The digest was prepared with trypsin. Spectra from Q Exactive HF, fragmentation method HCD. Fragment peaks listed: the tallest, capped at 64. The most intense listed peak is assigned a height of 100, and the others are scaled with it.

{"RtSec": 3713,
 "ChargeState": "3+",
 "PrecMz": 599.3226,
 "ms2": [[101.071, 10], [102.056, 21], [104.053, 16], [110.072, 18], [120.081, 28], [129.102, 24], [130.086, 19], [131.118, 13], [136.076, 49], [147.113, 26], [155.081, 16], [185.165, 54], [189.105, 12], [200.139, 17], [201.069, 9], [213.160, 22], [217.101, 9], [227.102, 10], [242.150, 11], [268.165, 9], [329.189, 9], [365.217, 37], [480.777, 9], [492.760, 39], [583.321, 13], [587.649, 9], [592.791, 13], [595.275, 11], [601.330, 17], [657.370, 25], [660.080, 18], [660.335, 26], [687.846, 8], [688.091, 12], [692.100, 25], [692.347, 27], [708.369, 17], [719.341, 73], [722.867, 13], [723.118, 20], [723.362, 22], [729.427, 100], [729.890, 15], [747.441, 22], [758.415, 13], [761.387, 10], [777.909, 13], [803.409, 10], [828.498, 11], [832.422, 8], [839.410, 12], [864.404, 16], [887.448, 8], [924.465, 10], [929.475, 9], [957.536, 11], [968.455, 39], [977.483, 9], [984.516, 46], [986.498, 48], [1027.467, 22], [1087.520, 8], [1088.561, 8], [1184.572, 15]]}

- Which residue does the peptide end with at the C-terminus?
  Lysine, symbol K.

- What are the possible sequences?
  LQTHDIMEVPTRLDK (fairly high)

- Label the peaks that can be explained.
  immonium Q (101.071), immonium E (102.056), immonium M (104.053), immonium H (110.072), y1-H2O+ (129.102), y1-NH3+ (130.086), y1+ (147.113), b2+ (242.150), y6++ (365.217), int. PTRLD (583.321), y10++ (601.330), b6+ (708.369), y6+ (729.427), y13++ (777.909), y7+ (828.498), b7+ (839.410), y8+ (957.536), b8+ (968.455)

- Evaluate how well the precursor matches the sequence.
  Calc. m/z 599.3172, error +9.0 ppm.

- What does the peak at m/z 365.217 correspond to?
  It is y6++ at m/z 365.217: the last 6 residues (PTRLDK), charge 2+.